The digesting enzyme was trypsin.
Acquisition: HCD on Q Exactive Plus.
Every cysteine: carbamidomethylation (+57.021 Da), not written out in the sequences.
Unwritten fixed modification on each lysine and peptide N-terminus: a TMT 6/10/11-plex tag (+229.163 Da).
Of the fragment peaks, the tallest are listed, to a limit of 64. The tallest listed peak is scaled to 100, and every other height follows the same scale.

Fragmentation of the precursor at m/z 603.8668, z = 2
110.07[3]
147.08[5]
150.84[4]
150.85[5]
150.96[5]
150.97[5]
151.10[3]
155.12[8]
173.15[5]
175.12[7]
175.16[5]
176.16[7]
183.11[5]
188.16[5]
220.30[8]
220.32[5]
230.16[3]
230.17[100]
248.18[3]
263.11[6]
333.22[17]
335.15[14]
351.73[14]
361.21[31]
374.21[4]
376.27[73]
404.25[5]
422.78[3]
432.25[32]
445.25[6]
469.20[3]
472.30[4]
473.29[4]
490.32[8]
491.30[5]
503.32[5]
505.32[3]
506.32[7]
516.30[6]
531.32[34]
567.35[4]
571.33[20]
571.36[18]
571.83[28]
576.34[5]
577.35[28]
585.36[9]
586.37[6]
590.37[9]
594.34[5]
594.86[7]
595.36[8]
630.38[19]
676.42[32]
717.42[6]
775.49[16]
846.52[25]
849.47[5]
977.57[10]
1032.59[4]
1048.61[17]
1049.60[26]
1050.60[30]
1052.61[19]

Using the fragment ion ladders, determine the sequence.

Precursor at m/z 603.8668 and 2+, hence neutral mass 1205.719 Da.

From the C-terminus, the y series, with water plus one proton (19.018) as its origin:
y1 376.27: +357.25 = K(+229.16)
y2 490.32: +114.05 = N
y3 577.35: +87.03 = S
y4 676.42: +99.07 = V
y5 775.49: +99.07 = V
y6 846.52: +71.03 = A
Between the last y ion and the whole peptide (MH+): 360.21 = M with the terminal +229.16

We read the b series from the N-terminus, starting from a proton (1.007):
b1 361.21: +360.20 = M with the terminal +229.16
b2 432.25: +71.04 = A
b3 531.32: +99.07 = V
b4 630.38: +99.06 = V
b5 717.42: +87.04 = S
Delta mass, final b ion to full peptide (MH+ minus water): 471.30 = a gap, perhaps K(+229.16) + N

The peptide assignment is MAVVSNK, for which the calculated mass is 1205.721 Da.

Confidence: 99%
Interpreted peaks:
376.27: y1
490.32: y2
577.35: y3
676.42: y4
775.49: y5
846.52: y6
361.21: b1
432.25: b2
531.32: b3
630.38: b4
717.42: b5
473.29: y2-NH3
333.22: a1
404.25: a2
503.32: a3
594.86: p-H2O^2+
595.36: p-NH3^2+
230.17: cleaved tag